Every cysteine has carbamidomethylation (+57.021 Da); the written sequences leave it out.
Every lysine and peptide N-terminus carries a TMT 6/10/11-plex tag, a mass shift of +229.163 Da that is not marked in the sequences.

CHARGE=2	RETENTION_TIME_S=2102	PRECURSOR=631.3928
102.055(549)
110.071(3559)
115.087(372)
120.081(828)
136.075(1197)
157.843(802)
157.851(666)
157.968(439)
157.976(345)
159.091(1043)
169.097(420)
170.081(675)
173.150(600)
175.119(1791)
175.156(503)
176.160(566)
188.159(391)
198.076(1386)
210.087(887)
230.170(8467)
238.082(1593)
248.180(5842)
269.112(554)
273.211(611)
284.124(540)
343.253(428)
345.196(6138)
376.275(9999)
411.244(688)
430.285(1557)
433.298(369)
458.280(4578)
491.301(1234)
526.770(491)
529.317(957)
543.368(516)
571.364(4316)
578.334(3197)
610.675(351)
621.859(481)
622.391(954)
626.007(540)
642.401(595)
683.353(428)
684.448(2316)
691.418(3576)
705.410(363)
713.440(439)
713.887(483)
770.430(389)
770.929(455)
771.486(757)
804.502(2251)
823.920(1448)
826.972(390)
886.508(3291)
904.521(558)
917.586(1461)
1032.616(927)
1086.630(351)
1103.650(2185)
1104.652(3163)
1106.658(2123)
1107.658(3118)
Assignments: 230.170: cleaved tag, 345.196: b1, 376.275: y1, 430.285: a2, 458.280: b2, 491.301: y2, 543.368: a3, 571.364: b3, 578.334: y3, 622.391: prec-18^2, 684.448: b4, 691.418: y4, 771.486: b5, 804.502: y5, 886.508: b6, 917.586: y6
Possible sequences:
1. DIILSDK | secure, 99%
Molecular formula: C51[13C]8H102N10[15N]2O17; Mass error: +1.2 ppm; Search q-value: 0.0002; Observed mass: 1260.771 Da; Residues whose order the peaks leave open: none

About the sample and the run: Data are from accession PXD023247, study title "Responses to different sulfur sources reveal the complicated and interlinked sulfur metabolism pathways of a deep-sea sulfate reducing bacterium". Taxon: Oceanidesulfovibrio marinus. Conditions of this sample: run type: fraction series; strain: CS1; material: cells. Protein digestion was performed with trypsin. Instrument: Q Exactive Plus; fragmentation: HCD.